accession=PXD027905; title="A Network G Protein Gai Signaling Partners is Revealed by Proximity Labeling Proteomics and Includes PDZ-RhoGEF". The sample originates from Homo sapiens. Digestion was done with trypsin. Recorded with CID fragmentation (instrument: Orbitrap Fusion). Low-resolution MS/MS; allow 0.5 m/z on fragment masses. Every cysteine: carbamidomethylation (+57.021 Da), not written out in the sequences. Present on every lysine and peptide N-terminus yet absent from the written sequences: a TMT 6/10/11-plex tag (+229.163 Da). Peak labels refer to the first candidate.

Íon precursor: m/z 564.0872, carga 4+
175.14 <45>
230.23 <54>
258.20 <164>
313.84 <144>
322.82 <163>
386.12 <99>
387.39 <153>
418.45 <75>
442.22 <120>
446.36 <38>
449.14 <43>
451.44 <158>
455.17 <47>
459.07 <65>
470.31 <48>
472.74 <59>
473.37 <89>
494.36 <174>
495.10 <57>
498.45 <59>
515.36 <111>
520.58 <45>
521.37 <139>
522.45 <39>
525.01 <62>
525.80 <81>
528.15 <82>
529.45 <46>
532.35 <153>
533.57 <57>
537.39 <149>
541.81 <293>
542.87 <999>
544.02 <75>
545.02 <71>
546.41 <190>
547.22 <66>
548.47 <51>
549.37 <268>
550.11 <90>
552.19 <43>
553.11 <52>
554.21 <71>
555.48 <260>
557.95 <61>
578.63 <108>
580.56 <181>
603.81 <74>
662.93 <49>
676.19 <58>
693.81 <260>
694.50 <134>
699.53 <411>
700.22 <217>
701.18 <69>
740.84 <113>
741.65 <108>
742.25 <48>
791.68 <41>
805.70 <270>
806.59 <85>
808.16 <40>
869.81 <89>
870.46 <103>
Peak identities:
mz,ion
175.14,y1 +R
418.45,y3 +SR
515.36,y4 +P
258.20,y4++
322.82,y5++ +E
387.39,y6++ +E
550.11,y9++ +PVE
521.37,b3++ +KKP
578.63,b4++ +N
740.84,b7++ +PVE
805.70,b8++ +E
870.46,b9++ +E
580.56,b9+++
Peptide call: KKPNPVEEEPSRR 0.99
Bonds covered: 7 of 12; From protein: Proliferation marker protein Ki-67 (MKI67, P46013); Residues: 2652-2664